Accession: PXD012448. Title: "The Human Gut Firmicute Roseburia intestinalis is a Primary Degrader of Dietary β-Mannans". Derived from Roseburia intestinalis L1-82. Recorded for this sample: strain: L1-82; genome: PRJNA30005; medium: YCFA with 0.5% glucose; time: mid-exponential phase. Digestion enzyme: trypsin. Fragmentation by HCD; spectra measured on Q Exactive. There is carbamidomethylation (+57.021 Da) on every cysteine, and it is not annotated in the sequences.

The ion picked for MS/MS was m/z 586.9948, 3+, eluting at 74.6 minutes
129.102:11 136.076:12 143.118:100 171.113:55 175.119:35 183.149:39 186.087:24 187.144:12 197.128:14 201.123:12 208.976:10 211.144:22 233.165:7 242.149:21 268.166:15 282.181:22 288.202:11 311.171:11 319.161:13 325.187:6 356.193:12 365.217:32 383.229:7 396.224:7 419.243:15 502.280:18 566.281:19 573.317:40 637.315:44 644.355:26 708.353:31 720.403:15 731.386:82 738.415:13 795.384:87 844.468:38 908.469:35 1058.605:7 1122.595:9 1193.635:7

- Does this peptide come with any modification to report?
  Yes, it carries oxidation on M14.

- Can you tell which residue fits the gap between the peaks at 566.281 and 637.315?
  Gap 71.034: alanine (A), residue mass 71.037.

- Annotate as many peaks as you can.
  143.118: a2, 171.113: b2, 175.119: y1, 183.149: internal-PI-CO, 186.087: internal-AN, 201.123: internal-LS, 211.144: internal-PI, 242.149: b3, 282.181: internal-PIA, 288.202: y2, 319.161: y5++, 325.187: internal-NPI, 356.193: b4, 383.229: internal-PIAT, 396.224: internal-IANP, 419.243: y3, 502.280: y4-CH4SO, 566.281: y4, 573.317: y5-CH4SO, 637.315: y5, 644.355: y6-CH4SO, 708.353: y6, 720.403: b8-H2O, 731.386: y7-CH4SO, 738.415: b8, 795.384: y7, 844.468: y8-CH4SO, 908.469: y8, 1058.605: y10-CH4SO, 1122.595: y10, 1193.635: y11

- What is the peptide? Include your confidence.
  GIANPIATILSAAM[Oxidation]MLR (0.98)

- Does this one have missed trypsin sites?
  No missed sites.

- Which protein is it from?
  3-isopropylmalate dehydrogenase (leuB, A0AAQ2Z883), residues 294 to 310; it is shared, with other genes numbering 1.